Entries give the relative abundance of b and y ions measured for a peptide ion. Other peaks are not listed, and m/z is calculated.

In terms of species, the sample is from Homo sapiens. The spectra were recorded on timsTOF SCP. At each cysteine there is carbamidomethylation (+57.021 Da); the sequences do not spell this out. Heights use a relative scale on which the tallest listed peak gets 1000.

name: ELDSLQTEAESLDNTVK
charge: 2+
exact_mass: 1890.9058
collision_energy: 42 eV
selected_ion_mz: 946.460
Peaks
347.229	541 y3;
358.161	823 b3;
445.193	677 b4;
461.272	871 y4;
558.277	839 b5;
576.299	629 y5;
686.336	742 b6;
689.383	492 y6;
776.415	73 y7;
787.383	814 b7;
905.457	589 y8;
916.426	629 b8;
976.495	927 y9;
987.463	589 b9;
1105.537	1000 y10;
1116.505	411 b10;
1206.585	589 y11;
1316.622	484 b12;
1334.643	645 y12

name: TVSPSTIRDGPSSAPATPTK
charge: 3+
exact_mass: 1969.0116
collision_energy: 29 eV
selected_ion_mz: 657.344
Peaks
288.155	783 b3;
345.213	373 y3;
517.298	286 y5;
556.291	205 b11^2;
772.420	211 y8;
793.413	621 y16^2;
841.939	1000 y17^2;
885.455	820 y18^2;
1013.526	385 y11

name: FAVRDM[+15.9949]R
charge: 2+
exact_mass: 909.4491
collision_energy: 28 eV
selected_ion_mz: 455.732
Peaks
219.113	88 b2;
318.181	146 b3;
322.154	365 y2;
437.181	208 y3;
474.282	104 b4;
589.309	1000 b5;
593.282	86 y4;
692.351	107 y5;
736.345	88 b6

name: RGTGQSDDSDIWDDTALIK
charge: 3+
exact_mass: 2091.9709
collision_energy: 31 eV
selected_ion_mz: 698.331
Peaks
294.148	464 b6^2;
315.178	236 b3;
372.199	264 b4;
373.281	396 y3;
388.213	475 y7^2;
452.691	525 b9^2;
481.253	614 y8^2;
500.258	186 b5;
510.205	450 b10^2;
537.795	368 y9^2;
545.366	625 y5;
566.747	146 b11^2;
587.290	168 b6;
659.787	443 b12^2;
660.393	668 y6;
702.317	232 b7;
717.300	421 b13^2;
774.813	311 b14^2;
775.420	1000 y7;
817.344	264 b8;
825.337	379 b15^2;
904.375	275 b9;
917.398	336 b17^2;
961.499	843 y8;
1019.402	639 b10;
1074.583	325 y9;
1132.487	614 b11;
1189.610	211 y10

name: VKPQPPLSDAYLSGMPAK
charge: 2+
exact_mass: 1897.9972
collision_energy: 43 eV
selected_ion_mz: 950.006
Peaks
315.203	727 y3;
453.282	662 b4;
760.472	763 b7;
937.481	1000 y9;
962.531	396 b9;
1446.730	403 y14